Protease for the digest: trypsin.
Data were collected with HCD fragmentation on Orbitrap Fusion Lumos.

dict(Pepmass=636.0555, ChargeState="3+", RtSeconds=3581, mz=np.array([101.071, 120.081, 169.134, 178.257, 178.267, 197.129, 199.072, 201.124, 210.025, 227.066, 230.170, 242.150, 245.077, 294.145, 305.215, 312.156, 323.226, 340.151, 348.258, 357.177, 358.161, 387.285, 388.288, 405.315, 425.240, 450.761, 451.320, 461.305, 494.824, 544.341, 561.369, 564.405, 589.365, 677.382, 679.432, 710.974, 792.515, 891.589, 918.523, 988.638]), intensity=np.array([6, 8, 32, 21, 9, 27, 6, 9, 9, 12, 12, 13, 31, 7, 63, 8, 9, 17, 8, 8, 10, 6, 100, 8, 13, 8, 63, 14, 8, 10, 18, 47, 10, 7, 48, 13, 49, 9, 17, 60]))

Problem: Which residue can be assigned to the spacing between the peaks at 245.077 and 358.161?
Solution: Between the peaks lies a gap of 113.084, matching leucine or isoleucine (L/I), for which the residue mass is 113.084.

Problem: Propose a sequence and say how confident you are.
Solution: EDLQK[+304.2071]PVLDLK[+304.2071], secure

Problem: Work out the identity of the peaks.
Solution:
  451.320 y1
  305.215 tag ion
  988.638 y6
  792.515 y4
  679.432 y3
  564.405 y2
  169.134 internal PV-CO
  245.077 b2
  197.129 internal PV
  561.369 internal QK[+304.2071]
  340.151 b3-H2O
  918.523 b5
  425.240 internal PVLD
  710.974 y7++
  242.150 internal LQ
  227.066 b2-H2O
  358.161 b3
  891.589 y5
  450.761 b5-H2O++
  494.824 y6++
  357.177 internal DLQ
  101.071 Q immonium

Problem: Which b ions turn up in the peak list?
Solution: b2, b3 and b5.

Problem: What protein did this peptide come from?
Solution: Titin (Ttn, A2ASS6), residues 19985 to 19995.